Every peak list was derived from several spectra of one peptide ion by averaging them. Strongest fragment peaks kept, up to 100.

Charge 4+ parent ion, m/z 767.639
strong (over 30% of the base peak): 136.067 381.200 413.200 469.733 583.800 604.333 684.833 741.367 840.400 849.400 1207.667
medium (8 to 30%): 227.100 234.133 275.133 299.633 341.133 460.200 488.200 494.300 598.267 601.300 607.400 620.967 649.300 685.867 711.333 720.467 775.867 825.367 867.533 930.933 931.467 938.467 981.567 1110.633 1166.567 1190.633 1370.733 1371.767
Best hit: HHHDALNIIDMALSEYPENFILLFSK
Match confidence: almost certain
Also possible: none
Modifications: none | Calculated monoisotopic mass: 3066.5273 Da | Intensity explained: 85% | Backbone bonds with an ion: 18 of 25
Ion assignments: 227.100 is int. PE, 275.133 is b(2), 299.633 is b(5)++, 381.200 is y(3), 413.200 is b(7)++, 469.733 is b(8)++, 494.300 is y(4), 583.800 is b(10)++, 598.267 is b(5), 601.300 is int. PENFI, 604.333 is y(10)++, 607.400 is y(5), 620.967 is b(16)+++, 649.300 is b(11)++, 684.833 is b(12)++, 685.867 is y(11)++, 711.333 is b(6), 720.467 is y(6), 741.367 is b(13)++, 775.867 is b(14)-H2O++, 825.367 is b(7), 840.400 is b(15)-H2O++, 849.400 is b(15)++, 867.533 is y(7), 930.933 is b(16)++, 938.467 is b(8), 981.567 is y(8), 1110.633 is y(9), 1166.567 is b(10), 1190.633 is y(10)-NH3, 1207.667 is y(10), 1370.733 is y(11)

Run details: Sample species: Rattus norvegicus. Which fragmentation method? CID.